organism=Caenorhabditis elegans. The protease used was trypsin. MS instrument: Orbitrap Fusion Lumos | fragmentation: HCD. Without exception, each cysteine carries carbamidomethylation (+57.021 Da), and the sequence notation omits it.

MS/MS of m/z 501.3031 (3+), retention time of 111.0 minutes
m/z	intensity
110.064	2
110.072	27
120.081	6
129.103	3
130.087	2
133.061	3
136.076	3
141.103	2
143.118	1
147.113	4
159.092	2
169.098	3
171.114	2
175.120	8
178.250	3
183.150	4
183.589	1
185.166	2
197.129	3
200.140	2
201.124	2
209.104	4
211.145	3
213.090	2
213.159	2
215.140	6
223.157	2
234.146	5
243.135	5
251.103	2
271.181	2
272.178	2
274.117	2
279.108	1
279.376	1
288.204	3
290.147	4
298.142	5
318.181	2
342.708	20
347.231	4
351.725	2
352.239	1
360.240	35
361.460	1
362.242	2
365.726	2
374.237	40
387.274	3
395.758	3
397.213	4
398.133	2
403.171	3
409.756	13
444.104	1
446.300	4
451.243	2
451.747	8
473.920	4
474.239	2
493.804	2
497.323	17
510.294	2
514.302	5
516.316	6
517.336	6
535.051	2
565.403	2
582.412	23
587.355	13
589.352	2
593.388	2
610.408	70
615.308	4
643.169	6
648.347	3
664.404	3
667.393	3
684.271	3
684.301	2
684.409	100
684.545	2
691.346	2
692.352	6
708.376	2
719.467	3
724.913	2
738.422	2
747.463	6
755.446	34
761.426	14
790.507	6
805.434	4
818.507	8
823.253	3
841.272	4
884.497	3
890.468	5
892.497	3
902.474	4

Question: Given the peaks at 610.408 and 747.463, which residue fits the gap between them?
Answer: The match is histidine (H): gap 137.055, residue mass 137.059.

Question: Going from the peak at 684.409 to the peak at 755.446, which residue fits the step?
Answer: With a residue mass of 71.037, alanine (A) matches the gap of 71.037.

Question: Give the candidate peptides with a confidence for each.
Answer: RLINLHAPAEVLR - secure, 99%

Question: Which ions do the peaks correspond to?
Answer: 175.120 -> y1; 288.204 -> y2; 387.274 -> y3; 516.316 -> y4; 587.355 -> y5; 684.409 -> y6; 342.708 -> y6 2+; 755.446 -> y7; 497.323 -> b4; 610.408 -> b5; 747.463 -> b6; 374.237 -> b6 2+; 818.507 -> b7; 409.756 -> b7 2+; 493.804 -> b9 2+; 664.404 -> b12 2+; 271.181 -> y2-NH3; 738.422 -> y7-NH3; 365.726 -> b6-NH3 2+; 582.412 -> a5; 790.507 -> a7; 141.103 -> internal AP-CO; 169.098 -> internal AP; 185.166 -> internal VL-CO; 209.104 -> internal HA; 213.159 -> internal VL; 298.142 -> internal PAE; 397.213 -> internal PAEV; 510.294 -> internal PAEVL; 110.072 -> imm(H)

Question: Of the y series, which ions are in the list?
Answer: y1, y2, y3, y4, y5, y6 and y7.